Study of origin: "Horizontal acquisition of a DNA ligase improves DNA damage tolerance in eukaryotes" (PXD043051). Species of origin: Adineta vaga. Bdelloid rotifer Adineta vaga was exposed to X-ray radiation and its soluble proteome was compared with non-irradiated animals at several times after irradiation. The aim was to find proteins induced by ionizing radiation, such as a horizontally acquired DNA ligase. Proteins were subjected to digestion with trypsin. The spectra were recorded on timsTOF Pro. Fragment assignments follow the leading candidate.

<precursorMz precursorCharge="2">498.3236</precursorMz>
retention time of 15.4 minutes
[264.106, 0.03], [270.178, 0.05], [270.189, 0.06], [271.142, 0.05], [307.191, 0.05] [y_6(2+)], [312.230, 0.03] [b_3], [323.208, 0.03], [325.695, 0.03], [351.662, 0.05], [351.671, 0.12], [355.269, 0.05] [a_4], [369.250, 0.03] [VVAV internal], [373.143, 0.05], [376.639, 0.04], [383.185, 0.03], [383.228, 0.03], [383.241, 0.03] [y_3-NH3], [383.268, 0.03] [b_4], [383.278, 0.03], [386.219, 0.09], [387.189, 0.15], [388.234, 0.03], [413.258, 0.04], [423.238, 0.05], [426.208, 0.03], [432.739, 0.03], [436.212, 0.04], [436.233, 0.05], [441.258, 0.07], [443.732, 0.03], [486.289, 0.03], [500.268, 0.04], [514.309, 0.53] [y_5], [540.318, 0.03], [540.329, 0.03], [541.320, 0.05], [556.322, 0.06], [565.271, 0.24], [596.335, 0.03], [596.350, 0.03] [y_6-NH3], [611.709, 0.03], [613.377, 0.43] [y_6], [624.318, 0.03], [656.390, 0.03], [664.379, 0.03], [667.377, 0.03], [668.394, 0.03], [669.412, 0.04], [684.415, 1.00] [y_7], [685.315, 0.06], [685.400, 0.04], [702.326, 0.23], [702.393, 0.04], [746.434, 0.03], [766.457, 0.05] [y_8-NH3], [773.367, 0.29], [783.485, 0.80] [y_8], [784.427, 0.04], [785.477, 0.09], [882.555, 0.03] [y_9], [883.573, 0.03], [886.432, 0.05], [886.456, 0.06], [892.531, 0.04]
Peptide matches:
1. IVVAVGGRPK	0.99
PTMs: none
Calculated monoisotopic mass: 994.6287 Da
Share of listed intensity explained: 51%
Cleavages seen: 5 of 9
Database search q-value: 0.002
Neutral mass: 994.633 Da
Order not shown by the fragments: G6-K10